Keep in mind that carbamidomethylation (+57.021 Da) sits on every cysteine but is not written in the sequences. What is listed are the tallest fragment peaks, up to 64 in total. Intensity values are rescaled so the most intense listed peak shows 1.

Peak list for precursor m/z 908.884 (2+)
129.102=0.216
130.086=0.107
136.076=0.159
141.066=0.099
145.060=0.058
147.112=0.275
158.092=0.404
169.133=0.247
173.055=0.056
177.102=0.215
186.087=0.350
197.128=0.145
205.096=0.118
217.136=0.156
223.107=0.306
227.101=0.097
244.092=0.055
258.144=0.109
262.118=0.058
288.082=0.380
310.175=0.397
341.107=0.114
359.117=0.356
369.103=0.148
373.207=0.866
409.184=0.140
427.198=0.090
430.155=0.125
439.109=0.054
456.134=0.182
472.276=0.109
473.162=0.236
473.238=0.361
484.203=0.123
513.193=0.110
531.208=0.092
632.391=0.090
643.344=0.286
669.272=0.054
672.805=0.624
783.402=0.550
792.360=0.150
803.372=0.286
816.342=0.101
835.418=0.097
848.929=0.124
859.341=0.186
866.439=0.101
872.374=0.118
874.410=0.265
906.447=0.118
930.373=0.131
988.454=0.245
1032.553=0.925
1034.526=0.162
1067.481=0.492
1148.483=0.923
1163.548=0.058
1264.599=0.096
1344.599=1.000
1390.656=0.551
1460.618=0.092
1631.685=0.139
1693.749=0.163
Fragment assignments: y1 = 147.11 | y2 = 310.18 | y3 = 473.24 | y5 = 643.34 | y6 = 803.37 | y7 = 874.41 | y8 = 988.45 | y9 = 1148.48 | y11 = 1344.60 | y11^2+ = 672.81 | y14 = 1631.69 | y14^2+ = 816.34 | b2 = 186.09 | b5 = 473.16 | y1-H2O = 129.10 | y1-NH3 = 130.09 | b4-NH3 = 341.11 | b5-NH3 = 456.13 | a2 = 158.09 | int(N[+0.9840]G-CO) = 145.06 | int(PV-CO) = 169.13 | int(N[+0.9840]G) = 173.06 | int(PV) = 197.13 | int(AN[+0.9840]G) = 244.09 | int(N[+0.9840]GD) = 288.08 | int(AN[+0.9840]GD) = 359.12 | immonium Y = 136.08
Best match: NAN[+0.9840]GDPVCNACGLYYK [confident, 99%]
Mods: deamidation on N3 | Elemental formula: C76H113N21O27S2 | Monoisotopic mass: 1815.7556 Da

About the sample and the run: Derived from Homo sapiens. Recorded for this sample: strain: K562; treatment: none (nuclear proteome); extract: nuclear extract, FASP digest; method: label-free, SAX fractionation; fraction: SAX pH 8. Digested with trypsin. The technique used to fragment the peptides was HCD.